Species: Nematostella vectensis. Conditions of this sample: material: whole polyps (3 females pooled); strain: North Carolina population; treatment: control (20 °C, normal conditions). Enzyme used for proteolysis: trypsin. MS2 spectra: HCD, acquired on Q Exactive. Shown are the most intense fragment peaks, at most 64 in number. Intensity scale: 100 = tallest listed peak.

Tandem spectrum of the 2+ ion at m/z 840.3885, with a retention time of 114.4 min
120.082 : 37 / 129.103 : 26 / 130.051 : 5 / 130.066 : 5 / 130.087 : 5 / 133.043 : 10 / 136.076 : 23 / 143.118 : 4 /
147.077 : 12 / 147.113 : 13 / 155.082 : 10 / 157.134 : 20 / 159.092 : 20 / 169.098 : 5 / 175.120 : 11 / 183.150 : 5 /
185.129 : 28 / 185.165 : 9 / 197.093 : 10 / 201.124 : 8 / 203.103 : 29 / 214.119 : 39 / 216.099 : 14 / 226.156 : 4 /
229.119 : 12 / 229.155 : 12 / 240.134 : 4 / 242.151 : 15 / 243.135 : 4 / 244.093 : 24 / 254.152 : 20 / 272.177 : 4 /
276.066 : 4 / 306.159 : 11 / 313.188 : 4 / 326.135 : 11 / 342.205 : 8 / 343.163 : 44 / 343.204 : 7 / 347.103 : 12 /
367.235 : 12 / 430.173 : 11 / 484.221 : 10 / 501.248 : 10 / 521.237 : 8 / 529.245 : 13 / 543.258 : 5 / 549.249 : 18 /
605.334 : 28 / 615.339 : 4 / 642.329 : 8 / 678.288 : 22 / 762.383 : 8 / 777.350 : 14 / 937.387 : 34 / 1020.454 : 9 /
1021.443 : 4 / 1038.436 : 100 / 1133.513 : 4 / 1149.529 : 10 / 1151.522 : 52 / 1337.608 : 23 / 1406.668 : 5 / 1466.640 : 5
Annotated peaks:
175.120 y1
306.159 y2
549.249 y4
678.288 y5
777.350 y6
937.387 y7
1038.436 y8
1151.522 y9
1337.608 y10
1466.640 y11
214.119 b2
343.163 b3
529.245 b4
642.329 b5
1133.513 y9-H2O
197.093 b2-NH3
326.135 b3-NH3
501.248 a4
201.124 int. VE-CO
216.099 int. NE-CO
229.119 int. VE
244.093 int. NE
430.173 int. NEW
543.258 int. NEWL
133.043 immonium C(cam)
159.092 immonium W
Best match: VNEWLTC[+57.0215]VENEMR
P(correct): 0.99
Competing matches: none close
Calculated mass: 1678.7443 Da
Precursor mass error: +10.8 ppm
Bonds covered: 10 of 12
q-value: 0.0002
Protein match: Dynein heavy chain, cytoplasmic (NEMVEDRAFT_v1g241316, A7RXA1)
Position in protein: 1704-1716
Measured neutral mass: 1678.762 Da
Order not shown by the fragments: V1-N2, N10-E11